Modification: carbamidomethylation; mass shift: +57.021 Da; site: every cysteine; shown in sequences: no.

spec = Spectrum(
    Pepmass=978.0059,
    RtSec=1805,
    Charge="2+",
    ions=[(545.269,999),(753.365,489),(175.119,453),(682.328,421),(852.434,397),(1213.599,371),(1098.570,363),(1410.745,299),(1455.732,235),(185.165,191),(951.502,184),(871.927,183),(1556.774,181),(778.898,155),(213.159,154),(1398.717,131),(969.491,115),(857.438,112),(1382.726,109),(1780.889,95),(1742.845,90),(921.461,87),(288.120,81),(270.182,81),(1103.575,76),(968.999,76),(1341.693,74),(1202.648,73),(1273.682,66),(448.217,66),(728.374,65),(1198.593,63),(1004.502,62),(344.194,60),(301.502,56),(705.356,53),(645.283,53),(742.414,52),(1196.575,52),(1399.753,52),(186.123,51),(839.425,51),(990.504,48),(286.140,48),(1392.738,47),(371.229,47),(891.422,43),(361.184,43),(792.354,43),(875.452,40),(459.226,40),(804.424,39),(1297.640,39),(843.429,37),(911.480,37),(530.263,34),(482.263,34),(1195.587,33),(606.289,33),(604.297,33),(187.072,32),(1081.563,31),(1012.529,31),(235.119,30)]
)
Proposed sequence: IVGETGGKDFVVAHPSADR, probability 99%
Monoisotopic mass: 1953.9908 Da; Share of listed intensity explained: 88%; Backbone bonds with an ion: 17 of 18; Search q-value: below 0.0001; Protein match: L-glutamate gamma-semialdehyde dehydrogenase (pruA, A0ABY6IC57); Residues: 291-309; Neutral mass: 1953.997 Da
Peak labels:
175.12 y1+
185.17 a2+
186.12 internal-GK
187.07 internal-GE
213.16 b2+
235.12 internal-HP
270.18 b3+
286.14 internal-VGE
288.12 internal-GET
344.19 internal-TGGK
361.18 y3+
448.22 y4+
482.26 b5-H2O+
545.27 y5+
682.33 y6+
728.37 y14++
742.41 b8+
753.37 y7+
778.90 y15++
839.43 b9-H2O+
852.43 y8+
857.44 b9+
871.93 y17++
921.46 y18++
951.50 y9+
969.00 p-H2O++
969.49 p-NH3++
1004.50 b10+
1098.57 y10+
1103.58 b11+
1195.59 y11-H2O+
1196.58 y11-NH3+
1202.65 b12+
1213.60 y11+
1273.68 b13+
1341.69 y12+
1392.74 b14-H2O+
1398.72 y13+
1410.75 b14+
1455.73 y14+
1556.77 y15+
1742.85 y17+
1780.89 b18+

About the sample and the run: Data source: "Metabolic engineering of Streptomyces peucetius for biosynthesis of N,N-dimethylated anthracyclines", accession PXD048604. Biological source: Streptomyces peucetius subsp. caesius. Protease: trypsin. Mass spectrometer Q Exactive HF, fragmentation HCD.